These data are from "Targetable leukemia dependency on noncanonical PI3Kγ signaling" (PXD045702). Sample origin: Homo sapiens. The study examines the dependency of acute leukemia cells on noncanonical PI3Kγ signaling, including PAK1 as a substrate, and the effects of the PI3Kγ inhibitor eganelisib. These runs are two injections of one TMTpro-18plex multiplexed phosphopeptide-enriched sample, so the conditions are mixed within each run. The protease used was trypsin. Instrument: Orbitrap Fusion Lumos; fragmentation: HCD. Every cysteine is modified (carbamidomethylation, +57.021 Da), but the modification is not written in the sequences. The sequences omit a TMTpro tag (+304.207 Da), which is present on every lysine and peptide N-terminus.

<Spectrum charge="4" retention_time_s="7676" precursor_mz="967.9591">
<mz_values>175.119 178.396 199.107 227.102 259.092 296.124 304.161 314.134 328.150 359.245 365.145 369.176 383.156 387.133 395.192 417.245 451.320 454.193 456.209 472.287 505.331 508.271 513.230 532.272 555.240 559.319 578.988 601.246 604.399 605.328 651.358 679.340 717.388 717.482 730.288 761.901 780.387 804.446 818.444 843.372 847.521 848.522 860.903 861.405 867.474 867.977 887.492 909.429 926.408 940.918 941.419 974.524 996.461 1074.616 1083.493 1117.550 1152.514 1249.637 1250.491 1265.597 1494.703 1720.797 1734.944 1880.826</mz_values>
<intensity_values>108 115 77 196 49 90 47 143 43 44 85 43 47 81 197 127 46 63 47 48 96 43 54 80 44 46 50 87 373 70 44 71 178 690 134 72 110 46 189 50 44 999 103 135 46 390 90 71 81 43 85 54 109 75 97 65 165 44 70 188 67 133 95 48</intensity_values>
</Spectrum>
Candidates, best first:
#1 SLVLMPESSAEEITVCPETQLS(ph)SSETFDLER (confidence 0.95)
Modifications: phosphorylation on S22
Molecular formula: C155[13C]7H264N37[15N]2O63PS2
Protein match: BRCA1-A complex subunit RAP80 (UIMC1, Q96RL1)
Taxon: Homo sapiens
Precursor neutral mass: 3867.807 Da
Order not shown by the fragments: S1-L2, P6-E7, S8-L21
Fragment assignments: 175.12 y(1)+; 304.16 y(2)+; 417.25 y(3)+; 532.27 y(4)+; 679.34 y(5)+; 780.39 y(6)+; 909.43 y(7)+; 996.46 y(8)+; 1083.49 y(9)+; 1250.49 y(10)+; 505.33 b(2)+; 604.40 b(3)+; 717.48 b(4)+; 848.52 b(5)+; 1074.62 b(7)+; 1152.51 y(10)-H3PO4+; 1265.60 y(11)-H3PO4+; 1494.70 y(13)-H3PO4+; 1720.80 y(15)-H3PO4+; 860.90 y(15)-H3PO4++; 1880.83 y(16)-H3PO4+; 940.92 y(16)-H3PO4++; 199.11 int(PE-CO); 227.10 int(PE); 259.09 int(EE); 296.12 int(PES-H2O); 314.13 int(PES); 328.15 int(PET); 387.13 int(CPE); 456.21 int(PETQ); 601.25 int(PESSAE); 861.41 y(15)-H3PO4++ isotope; 941.42 y(16)-H3PO4++ isotope